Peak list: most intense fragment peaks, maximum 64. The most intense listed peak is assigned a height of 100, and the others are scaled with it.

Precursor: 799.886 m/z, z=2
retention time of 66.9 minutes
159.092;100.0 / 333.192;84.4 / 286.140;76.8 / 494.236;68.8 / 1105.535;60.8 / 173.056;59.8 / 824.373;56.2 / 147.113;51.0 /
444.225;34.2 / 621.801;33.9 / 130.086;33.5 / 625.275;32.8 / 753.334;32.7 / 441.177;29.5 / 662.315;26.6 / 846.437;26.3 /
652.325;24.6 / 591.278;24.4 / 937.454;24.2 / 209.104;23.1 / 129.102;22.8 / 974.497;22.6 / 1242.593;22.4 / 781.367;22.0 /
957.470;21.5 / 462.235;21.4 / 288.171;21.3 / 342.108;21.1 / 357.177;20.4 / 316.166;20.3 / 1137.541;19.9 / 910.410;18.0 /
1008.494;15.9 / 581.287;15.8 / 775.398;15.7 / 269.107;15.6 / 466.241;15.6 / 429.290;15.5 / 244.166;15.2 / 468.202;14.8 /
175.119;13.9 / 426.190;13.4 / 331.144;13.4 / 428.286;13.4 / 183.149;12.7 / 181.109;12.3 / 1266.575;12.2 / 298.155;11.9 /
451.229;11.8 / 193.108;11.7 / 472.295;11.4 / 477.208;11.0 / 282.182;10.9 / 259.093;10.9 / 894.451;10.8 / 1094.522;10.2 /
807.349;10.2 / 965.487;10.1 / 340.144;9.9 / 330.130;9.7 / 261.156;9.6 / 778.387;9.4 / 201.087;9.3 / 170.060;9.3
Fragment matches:
147.113	y1 +K
333.192	y2 +W
462.235	y3 +E
591.278	y4 +E
662.315	y5 +A
775.398	y6 +L
846.437	y7 +A
974.497	y8 +Q
1105.535	y9 +M
1242.593	y10 +H
621.801	y10^2
173.056	b1 +(+43.01)-E
286.140	b2 +L
357.177	b3 +A
494.236	b4 +H
625.275	b5 +M
753.334	b6 +Q
824.373	b7 +A
937.454	b8 +L
1008.494	b9 +A
1137.541	b10 +E
1266.575	b11 +E
129.102	y1-H2O
130.086	y1-NH3
316.166	y2-NH3
444.225	y3-H2O
957.470	y8-NH3
807.349	b7-NH3
466.241	a4
181.109	internal AH-CO
201.087	internal AE
209.104	internal AH
259.093	internal EE
269.107	internal HM
330.130	internal AEE
331.144	internal MQA
340.144	internal AHM
468.202	internal AHMQ
159.092	imm. W
Top candidate: (+43.01)-ELAHMQALAEEWK (very high)
Modified residues: carbamylation on the N-terminus; Formula: C70H107N19O22S; Calculated monoisotopic mass: 1597.7559 Da; Intensity explained: 76%; Cleavages seen: 12 of 12; Protein match: Centrosomal protein of 120 kDa (CEP120, Q8N960); Organism: Homo sapiens; Order not shown by the fragments: none

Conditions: Species: Homo sapiens. The sample: clinical group: histologically normal; time: adult; material: CD4+ T cells; extract: basic reversed-phase peptide fractionation; method: basic reversed-phase fractionation, LTQ Orbitrap Elite; fraction: 06. Enzyme used for proteolysis: trypsin. The data were collected using HCD fragmentation.